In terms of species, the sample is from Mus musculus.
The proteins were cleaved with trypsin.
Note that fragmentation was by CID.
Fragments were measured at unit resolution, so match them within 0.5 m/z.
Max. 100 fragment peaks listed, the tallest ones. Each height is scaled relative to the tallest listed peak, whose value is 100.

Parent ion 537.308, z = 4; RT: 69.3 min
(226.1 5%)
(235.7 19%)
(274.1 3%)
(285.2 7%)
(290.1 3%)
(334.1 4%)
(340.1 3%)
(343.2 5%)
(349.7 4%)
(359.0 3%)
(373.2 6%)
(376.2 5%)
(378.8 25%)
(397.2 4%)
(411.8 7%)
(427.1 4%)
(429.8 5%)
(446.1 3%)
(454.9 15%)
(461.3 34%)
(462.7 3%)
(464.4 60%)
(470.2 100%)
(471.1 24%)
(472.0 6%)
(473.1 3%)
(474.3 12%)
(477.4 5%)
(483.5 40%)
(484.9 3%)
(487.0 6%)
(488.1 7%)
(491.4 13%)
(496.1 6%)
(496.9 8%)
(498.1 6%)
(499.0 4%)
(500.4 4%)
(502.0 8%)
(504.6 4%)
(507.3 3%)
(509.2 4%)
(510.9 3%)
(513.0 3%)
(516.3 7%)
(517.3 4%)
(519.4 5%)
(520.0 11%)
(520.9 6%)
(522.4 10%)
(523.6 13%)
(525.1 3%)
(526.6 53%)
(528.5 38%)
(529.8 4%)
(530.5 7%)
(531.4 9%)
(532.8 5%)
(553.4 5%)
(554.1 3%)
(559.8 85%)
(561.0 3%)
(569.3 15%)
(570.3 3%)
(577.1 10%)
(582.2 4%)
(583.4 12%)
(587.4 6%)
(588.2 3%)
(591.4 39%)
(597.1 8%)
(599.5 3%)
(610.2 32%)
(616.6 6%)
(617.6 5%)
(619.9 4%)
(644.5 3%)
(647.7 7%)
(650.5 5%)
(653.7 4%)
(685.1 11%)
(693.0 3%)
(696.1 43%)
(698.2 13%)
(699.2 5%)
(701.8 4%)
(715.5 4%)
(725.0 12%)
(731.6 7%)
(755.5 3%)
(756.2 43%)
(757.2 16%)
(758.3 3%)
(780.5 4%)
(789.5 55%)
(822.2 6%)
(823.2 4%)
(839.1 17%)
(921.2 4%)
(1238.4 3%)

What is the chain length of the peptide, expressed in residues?
It has 18 residues.

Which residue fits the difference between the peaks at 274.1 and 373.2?
The peaks are 99.1 apart, matching valine (V) with residue mass 99.1.

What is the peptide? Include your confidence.
[TMT6plex]-PQTEAPQVTGPIEVPVVR
Reliability: 0.99

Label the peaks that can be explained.
235.7 y4 2+
274.1 y2
373.2 y3
378.8 b5 2+
454.9 b2 or y8 2+
470.2 y4
471.1 y4 13C
474.3 y9-H2O 2+
483.5 y9 2+
569.3 y5
570.3 y5 13C
583.4 y11 2+
591.4 b9 2+
685.1 b4
696.1 y13 2+
698.2 y6
699.2 y6 13C
725.0 b12 2+
756.2 b5
757.2 b5 13C
789.5 b13 2+
839.1 b14 2+
1238.4 b10

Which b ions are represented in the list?
b4, b5, b9, b10, b12, b13 and b14.